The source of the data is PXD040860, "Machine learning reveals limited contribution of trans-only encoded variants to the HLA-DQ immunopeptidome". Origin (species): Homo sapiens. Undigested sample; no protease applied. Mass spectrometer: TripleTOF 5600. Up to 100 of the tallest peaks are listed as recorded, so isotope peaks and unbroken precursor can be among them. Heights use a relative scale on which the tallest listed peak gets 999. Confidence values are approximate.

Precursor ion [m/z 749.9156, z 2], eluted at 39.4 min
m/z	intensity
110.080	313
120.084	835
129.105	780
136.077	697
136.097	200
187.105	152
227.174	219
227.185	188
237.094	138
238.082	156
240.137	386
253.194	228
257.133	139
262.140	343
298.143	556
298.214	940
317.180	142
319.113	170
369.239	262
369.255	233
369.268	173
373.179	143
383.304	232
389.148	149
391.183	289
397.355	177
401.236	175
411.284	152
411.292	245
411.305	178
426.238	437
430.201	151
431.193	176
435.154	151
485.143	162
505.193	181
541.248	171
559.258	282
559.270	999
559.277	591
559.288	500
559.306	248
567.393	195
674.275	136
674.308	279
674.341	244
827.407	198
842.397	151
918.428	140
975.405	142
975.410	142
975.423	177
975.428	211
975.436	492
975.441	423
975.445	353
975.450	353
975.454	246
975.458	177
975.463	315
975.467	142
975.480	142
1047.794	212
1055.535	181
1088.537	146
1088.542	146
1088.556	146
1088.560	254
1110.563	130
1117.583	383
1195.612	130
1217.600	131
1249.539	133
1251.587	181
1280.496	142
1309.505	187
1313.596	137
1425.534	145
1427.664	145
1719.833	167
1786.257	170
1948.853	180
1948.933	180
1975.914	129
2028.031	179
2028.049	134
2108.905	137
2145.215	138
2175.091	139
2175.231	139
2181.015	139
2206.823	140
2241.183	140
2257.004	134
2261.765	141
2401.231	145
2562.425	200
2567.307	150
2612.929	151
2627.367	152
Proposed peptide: LAILLGMLDPAEKD
Posterior probability: 0.99
Formula: C67H115N15O21S
Calculated monoisotopic mass: 1497.8113 Da
Intensity explained: 17%
Bonds covered: 8 of 13
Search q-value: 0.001
Observed mass: 1497.817 Da
Residues the ladder does not order: L1-I3, M7-L8, P10-A11, K13-D14
Peak identities: 262.140 [y2], 298.214 [b3], 373.179 [y3-H2O], 383.304 [a4], 391.183 [y3], 411.292 [b4], 559.270 [y5], 674.308 [y6], 918.428 [y8], 975.445 [y9], 1088.537 [y10]